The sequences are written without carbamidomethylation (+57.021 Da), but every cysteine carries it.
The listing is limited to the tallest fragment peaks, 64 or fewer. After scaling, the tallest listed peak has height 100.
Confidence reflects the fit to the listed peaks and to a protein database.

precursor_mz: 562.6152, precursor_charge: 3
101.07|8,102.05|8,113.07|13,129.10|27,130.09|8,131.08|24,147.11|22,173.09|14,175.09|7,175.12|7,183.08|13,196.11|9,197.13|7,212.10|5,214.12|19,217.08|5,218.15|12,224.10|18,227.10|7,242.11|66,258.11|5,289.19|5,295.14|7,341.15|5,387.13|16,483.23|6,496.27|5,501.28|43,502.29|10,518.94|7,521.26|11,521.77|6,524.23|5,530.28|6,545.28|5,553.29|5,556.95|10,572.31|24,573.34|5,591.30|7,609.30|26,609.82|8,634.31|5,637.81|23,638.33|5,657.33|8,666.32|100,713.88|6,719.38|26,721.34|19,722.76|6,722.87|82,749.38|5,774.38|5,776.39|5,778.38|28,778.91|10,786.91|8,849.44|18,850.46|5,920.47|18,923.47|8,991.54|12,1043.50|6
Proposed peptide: [Acetyl]-AQLGGPEAAKSDETAAK
Match probability: 99%
Other candidates: n/a
Modified residues: acetylation on the N-terminus | Chemical formula: C70H116N20O28 | Theoretical neutral mass: 1684.8268 Da | Bonds covered: 11 of 16 | From protein: Heat shock protein beta-1 (HSPB1, P04792) | Location: 189-205 | Organism: Homo sapiens | Neutral mass: 1684.824 Da | Order not shown by the fragments: A1-Q2, P6-A8, D12-T14
Identified fragments:
ion	m/z
y14^2+	666.32
y15^2+	722.87
b2	242.11
y16-NH3^2+	778.38
y1-H2O	129.10
y12^2+	609.30
y13^2+	637.81
y1	147.11
a2	214.12
y7	721.34
y8	849.44
b2-H2O	224.10
y9	920.47
internal TA	173.09
y2	218.15
imm(E)	102.05
y1-NH3	130.09
imm(Q)	101.07
internal PE	227.10
y3	289.19
y6	634.31
internal GGP	212.10

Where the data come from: Derived from Homo sapiens. Digestion was done with trypsin. Fragmentation used: HCD.